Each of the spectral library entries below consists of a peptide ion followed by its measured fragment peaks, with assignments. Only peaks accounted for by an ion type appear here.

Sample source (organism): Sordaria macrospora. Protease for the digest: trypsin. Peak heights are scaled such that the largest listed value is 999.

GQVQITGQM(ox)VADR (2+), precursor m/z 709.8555
101.069[61] <Q immonium>
169.061[211] <b2-NH3>
175.119[219] <y1>
186.087[994] <b2>
214.154[43] <int QI-CO>
228.134[310] <int QV>
242.150[37] <int QI>
285.155[309] <b3>
290.145[73] <y2>
361.183[122] <y3>
396.188[77] <b4-NH3>
413.213[113] <b4>
460.250[86] <y4>
509.273[40] <b5-NH3>
526.297[45] <b5>
543.286[42] <y5-CH4SO>
607.286[86] <y5>
728.369[290] <y7-CH4SO>
735.344[49] <y6>
792.366[566] <y7>
829.415[687] <y8-CH4SO>
893.413[999] <y8>
942.499[406] <y9-CH4SO>
1006.499[630] <y9>
1070.552[280] <y10-CH4SO>
1117.521[74] <y10-NH3>
1134.549[287] <y10>
Match confidence: very high, 99%

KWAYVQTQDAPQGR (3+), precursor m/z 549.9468
136.076[90] <Y immonium>
175.119[109] <y1>
212.103[74] <int QT-H2O>
226.119[85] <int PQ>
228.135[61] <int VQ>
230.112[76] <int QT>
232.140[75] <y2>
235.107[43] <int AY>
258.123[44] <int WA>
298.154[43] <b2-NH3>
345.141[64] <int TQD>
360.200[83] <y3>
386.217[66] <b3>
421.188[71] <int WAY>
439.239[52] <y4-H2O>
440.225[75] <y4-NH3>
457.251[999] <y4>
528.288[657] <y5>
620.354[119] <a5>
643.315[735] <y6>
648.349[429] <b5>
754.345[119] <y7-NH3>
759.379[44] <b6-NH3>
771.373[212] <y7>
776.407[178] <b6>
855.390[65] <y8-NH3>
872.425[290] <y8>
Match confidence: very high, 99%

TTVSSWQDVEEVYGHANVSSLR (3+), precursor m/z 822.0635
175.107[240] <a2>
185.092[501] <b2-H2O>
187.108[88] <int VS>
203.103[385] <b2>
246.124[54] <int SW-CO>
274.118[69] <int SW>
284.161[390] <b3-H2O>
358.160[38] <int VEE>
371.193[37] <b4-H2O>
462.268[169] <y4>
473.186[69] <int DVEE>
675.383[190] <y6>
746.413[313] <y7>
837.896[96] <y15 2+>
883.470[322] <y8>
901.928[87] <y16 2+>
940.495[793] <y9>
1081.996[81] <y19 2+>
1103.557[999] <y10>
1202.634[154] <y11>
1331.667[302] <y12>
1460.715[428] <y13>
1674.778[111] <y15>
1785.838[302] <y16-NH3>
1988.936[344] <y17>
Match confidence: very high, 99%

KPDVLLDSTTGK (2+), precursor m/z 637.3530
101.106[146] <a1>
129.102[600] <y1-H2O>
130.086[78] <y1-NH3>
147.113[154] <y1>
186.124[82] <y2-H2O>
204.134[322] <y2>
209.128[115] <b2-NH3>
213.087[213] <int PD>
226.155[340] <b2>
305.182[232] <y3>
312.155[227] <int PDV>
323.170[122] <b3-H2O>
341.182[115] <b3>
425.238[106] <int PDVL>
440.252[125] <b4>
493.262[399] <y5>
553.332[112] <b5>
573.307[223] <y11 2+>
608.286[258] <y6>
628.843[126] <precursor-NH3 2+>
653.353[74] <int PDVLLD>
666.420[88] <b6>
721.374[395] <y7>
781.447[204] <b7>
834.457[494] <y8>
933.523[418] <y9>
969.518[76] <b9>
1048.551[525] <y10>
1127.596[160] <b11>
1145.602[999] <y11>
Match confidence: very high, 99%

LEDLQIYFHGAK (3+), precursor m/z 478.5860
102.055[94] <E immonium>
110.072[94] <H immonium>
120.081[89] <F immonium>
129.103[113] <y1-H2O>
130.087[80] <y1-NH3>
136.076[211] <Y immonium>
147.113[150] <y1>
201.123[480] <y2-NH3>
215.139[602] <a2>
229.117[155] <int DL>
242.150[162] <int LQ>
243.134[224] <b2>
245.076[141] <int ED>
275.171[220] <y3>
285.136[72] <int FH>
340.150[105] <b3-H2O>
357.177[213] <int DLQ>
358.161[239] <b3>
412.233[307] <y4>
448.196[74] <int YFH>
471.244[76] <b4>
473.743[212] <y8-NH3 2+>
559.299[394] <y5>
722.359[999] <y6>
835.446[783] <y7>
946.481[333] <y8-NH3>
963.504[247] <y8>
Match confidence: very high, 99%